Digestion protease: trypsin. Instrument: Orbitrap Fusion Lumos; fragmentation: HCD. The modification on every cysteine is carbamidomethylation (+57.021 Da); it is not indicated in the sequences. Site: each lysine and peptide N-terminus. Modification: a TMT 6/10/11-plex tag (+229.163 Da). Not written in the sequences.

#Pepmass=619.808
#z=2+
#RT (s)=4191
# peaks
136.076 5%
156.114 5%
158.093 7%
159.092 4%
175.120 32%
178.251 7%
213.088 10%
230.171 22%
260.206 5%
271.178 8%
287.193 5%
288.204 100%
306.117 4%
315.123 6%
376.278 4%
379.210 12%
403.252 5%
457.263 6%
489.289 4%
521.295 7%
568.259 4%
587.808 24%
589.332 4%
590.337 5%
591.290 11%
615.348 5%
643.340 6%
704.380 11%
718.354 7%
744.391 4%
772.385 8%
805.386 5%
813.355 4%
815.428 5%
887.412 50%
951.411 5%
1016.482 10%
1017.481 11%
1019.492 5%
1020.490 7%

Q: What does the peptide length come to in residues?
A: Length: 8 residues.

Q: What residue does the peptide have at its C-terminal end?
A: Arginine (R)

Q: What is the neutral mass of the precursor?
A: 1237.601 Da. Working: subtract the proton mass 1.00728 from the m/z, then multiply by 2.

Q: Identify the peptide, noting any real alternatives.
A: GM(+15.99)SWEDIR (prob. 99%)

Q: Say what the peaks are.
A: 288.20 y2 | 887.41 b6-CH4SO | 175.12 y1 | 587.81 precursor-CH4SO 2+ | 230.17 cleaved tag | 271.18 y2-NH3 | 772.39 b5-CH4SO | 718.35 y5 | 158.09 y1-NH3 | 457.26 b3-CH4SO | 643.34 b4-CH4SO | 287.19 b1 | 805.39 y6 | 951.41 b6 | 159.09 imm W

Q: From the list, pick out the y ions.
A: y1, y2, y5 and y6.